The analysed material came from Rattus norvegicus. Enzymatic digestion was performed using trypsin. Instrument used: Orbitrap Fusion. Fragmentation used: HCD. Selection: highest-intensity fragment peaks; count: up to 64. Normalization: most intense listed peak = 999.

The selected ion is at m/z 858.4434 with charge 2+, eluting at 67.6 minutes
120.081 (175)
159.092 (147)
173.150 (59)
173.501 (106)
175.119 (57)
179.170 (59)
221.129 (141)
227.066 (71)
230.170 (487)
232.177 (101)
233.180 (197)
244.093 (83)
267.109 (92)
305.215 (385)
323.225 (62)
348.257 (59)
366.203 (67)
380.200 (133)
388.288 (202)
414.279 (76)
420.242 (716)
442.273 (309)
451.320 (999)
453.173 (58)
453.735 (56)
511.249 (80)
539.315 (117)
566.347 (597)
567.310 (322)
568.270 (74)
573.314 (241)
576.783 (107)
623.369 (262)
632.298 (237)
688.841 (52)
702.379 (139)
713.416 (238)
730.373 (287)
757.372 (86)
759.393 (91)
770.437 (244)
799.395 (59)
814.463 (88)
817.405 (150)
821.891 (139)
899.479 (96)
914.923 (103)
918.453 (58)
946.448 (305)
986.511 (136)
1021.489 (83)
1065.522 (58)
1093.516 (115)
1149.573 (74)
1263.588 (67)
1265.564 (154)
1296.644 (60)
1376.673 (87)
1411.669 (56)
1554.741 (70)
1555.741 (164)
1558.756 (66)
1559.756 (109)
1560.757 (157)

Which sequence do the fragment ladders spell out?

The neutral mass calculated from the precursor m/z 858.4434 and charge 2+ is 1714.872 Da.

y series read C-terminus first; origin at water plus a proton (19.018):
y1 451.320: +432.302 = K(+304.21)
y2 566.347: +115.027 = D
y3 623.369: +57.022 = G
y4 770.437: +147.068 = F
y5 899.479: +129.042 = E
y6 986.511: +87.032 = S
y7 1149.573: +163.062 = Y
y8 1296.644: +147.071 = F
How far from the last y ion to MH+? 419.24 = D with the terminal +304.21

With a proton (1.007) as the starting point, the b ladder from the N-terminus reads:
b1 420.242: +419.235 = D with the terminal +304.21
b2 567.310: +147.068 = F
b3 730.373: +163.063 = Y
b4 817.405: +87.032 = S
b5 946.448: +129.043 = E
b6 1093.516: +147.068 = F
b8 1265.564: +172.048 = a gap (could be D + G, in either order)
Delta mass, final b ion to full peptide (MH+ minus water): 432.30 = K(+304.21)

The match is the peptide (tmtpro)-DFYSEFGDK(tmtpro). Its calculated mass is 1714.870 Da.

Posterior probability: 99%
Fragment matches: {"451.320": "y1", "420.242": "b1", "566.347": "y2", "305.215": "intact tag", "567.310": "b2", "946.448": "b5", "730.373": "b3", "623.369": "y3", "770.437": "y4", "120.081": "immonium F", "1265.564": "b8", "817.405": "b4", "702.379": "a3", "986.511": "y6", "539.315": "a2", "1093.516": "b6", "899.479": "y5", "1149.573": "y7", "1296.644": "y8", "799.395": "b4-H2O", "918.453": "a5", "1065.522": "a6"}